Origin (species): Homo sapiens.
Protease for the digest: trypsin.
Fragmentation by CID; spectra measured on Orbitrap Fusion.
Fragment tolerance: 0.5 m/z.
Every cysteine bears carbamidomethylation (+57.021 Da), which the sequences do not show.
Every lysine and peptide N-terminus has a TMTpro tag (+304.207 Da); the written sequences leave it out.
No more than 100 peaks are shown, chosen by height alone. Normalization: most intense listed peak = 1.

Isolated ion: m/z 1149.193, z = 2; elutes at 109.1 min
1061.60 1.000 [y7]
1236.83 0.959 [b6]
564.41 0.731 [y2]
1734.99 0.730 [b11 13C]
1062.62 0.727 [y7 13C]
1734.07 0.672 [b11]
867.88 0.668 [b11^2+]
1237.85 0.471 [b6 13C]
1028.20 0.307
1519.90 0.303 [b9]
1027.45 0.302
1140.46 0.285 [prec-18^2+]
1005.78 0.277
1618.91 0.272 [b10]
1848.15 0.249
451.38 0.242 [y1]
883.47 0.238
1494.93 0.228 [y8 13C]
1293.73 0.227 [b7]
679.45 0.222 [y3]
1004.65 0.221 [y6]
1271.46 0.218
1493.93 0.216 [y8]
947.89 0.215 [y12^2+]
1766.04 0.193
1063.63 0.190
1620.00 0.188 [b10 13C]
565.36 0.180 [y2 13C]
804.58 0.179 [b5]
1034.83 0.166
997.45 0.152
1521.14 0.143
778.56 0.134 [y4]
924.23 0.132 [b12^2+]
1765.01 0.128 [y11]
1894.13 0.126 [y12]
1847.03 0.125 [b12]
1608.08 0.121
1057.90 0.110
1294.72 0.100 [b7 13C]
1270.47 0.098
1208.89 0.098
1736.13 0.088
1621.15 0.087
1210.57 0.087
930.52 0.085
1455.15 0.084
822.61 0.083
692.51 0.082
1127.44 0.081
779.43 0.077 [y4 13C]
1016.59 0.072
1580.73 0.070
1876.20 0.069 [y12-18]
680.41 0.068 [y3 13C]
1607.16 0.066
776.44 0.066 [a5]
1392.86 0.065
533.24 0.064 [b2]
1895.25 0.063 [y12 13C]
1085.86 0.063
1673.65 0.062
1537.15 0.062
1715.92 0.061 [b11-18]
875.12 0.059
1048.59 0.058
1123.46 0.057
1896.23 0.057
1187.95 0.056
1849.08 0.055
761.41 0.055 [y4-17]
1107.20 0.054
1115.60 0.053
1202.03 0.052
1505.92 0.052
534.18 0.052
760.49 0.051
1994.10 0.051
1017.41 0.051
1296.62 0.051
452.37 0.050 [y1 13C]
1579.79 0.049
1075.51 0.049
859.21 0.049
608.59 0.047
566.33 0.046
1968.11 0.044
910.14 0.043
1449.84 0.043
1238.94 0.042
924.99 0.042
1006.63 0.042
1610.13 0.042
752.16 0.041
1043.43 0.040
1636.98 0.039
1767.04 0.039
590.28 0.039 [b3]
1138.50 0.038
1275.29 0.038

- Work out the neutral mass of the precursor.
  A neutral mass of 2296.371 Da follows from (m/z − 1.00728) × 2.

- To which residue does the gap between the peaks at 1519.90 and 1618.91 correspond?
  The gap comes to 99.01. The residue that fits is valine (V), residue mass 99.07.

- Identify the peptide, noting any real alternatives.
  VEGTLKGPEVDLK [99%]

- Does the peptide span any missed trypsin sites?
  It contains 1, located after K6.

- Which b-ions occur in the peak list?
  b2, b3, b5, b6, b7, b9, b10, b11 and b12.

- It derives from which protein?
  Neuroblast differentiation-associated protein AHNAK (AHNAK, Q09666), residues 4874 to 4886.